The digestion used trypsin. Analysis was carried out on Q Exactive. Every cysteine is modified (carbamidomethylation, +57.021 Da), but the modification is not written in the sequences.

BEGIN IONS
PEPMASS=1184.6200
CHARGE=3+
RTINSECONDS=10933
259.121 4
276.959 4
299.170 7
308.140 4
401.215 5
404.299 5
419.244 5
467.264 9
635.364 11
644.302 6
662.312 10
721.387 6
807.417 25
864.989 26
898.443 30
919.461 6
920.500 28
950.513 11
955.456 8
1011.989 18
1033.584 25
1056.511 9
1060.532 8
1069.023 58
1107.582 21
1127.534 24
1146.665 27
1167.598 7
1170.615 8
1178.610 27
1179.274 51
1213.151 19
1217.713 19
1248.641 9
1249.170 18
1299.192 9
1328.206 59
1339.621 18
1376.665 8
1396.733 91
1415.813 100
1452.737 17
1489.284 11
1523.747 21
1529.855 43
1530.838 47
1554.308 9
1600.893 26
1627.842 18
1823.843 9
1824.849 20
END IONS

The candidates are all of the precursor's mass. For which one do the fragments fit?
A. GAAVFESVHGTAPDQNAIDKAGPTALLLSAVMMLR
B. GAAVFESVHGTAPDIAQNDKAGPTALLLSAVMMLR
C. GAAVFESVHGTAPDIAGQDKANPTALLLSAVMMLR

Answer: C

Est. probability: 99%
Interpreted peaks: b4 (299.170), y3 (419.244), b7-H2O (644.302), b7 (662.312), y7 (807.417), y16²⁺ (864.989), b9 (898.443), y8 (920.500), b10 (955.456), b21²⁺ (1011.989), y9 (1033.584), b11 (1056.511), b22²⁺ (1069.023), b12 (1127.534), y10 (1146.665), prec-H2O³⁺ (1178.610), y23²⁺ (1213.151), y11 (1217.713), y25²⁺ (1299.192), b14 (1339.621), y13 (1415.813), b15 (1452.737), y29²⁺ (1489.284), b16 (1523.747), y14 (1529.855), y15 (1600.893), b19 (1823.843)